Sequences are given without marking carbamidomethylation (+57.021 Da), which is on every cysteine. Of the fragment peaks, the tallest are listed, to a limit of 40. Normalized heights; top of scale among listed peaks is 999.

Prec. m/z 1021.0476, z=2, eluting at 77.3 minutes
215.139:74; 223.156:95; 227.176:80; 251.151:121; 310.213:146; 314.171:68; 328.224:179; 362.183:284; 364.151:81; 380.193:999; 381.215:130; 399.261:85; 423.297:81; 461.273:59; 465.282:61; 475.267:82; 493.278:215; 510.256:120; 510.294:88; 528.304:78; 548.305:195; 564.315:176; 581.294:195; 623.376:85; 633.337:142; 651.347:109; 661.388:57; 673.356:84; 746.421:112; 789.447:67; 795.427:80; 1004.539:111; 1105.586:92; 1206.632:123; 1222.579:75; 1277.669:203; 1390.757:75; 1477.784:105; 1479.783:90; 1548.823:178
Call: ELHIASIATTGGTGAISNTVK
Confidence in the match: 0.99
Mods: none
Molecular formula: C87H149N25O31
Monoisotopic mass: 2040.0851 Da
Explained intensity: 68%
Bond coverage: 12 of 20
Species: Fusobacterium nucleatum
Measured neutral mass: 2040.081 Da
Order not fixed by the main ion series: E1-H3, G11-T13, G14-A15, N18-K21
Assignments:
215.14,a(2)
223.16,LH-CO internal
251.15,LH internal
362.18,b(3)-H2O
380.19,b(3)
461.27,y(4)
465.28,a(4)
475.27,b(4)-H2O
493.28,b(4)
548.31,y(5)
564.32,b(5)
633.34,b(6)-H2O
651.35,b(6)
661.39,y(6)
746.42,b(7)-H2O
789.45,y(8)
1004.54,y(11)
1105.59,y(12)
1206.63,y(13)
1277.67,y(14)
1390.76,y(15)
1477.78,y(16)
1548.82,y(17)

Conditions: Source organism: Fusobacterium nucleatum subsp. nucleatum ATCC 23726. Sample details: strain: ATCC 23726; material: cells; genome: NZ_CP028109.1. Proteolysis: trypsin. Instrument: Orbitrap Fusion (fragmentation by HCD).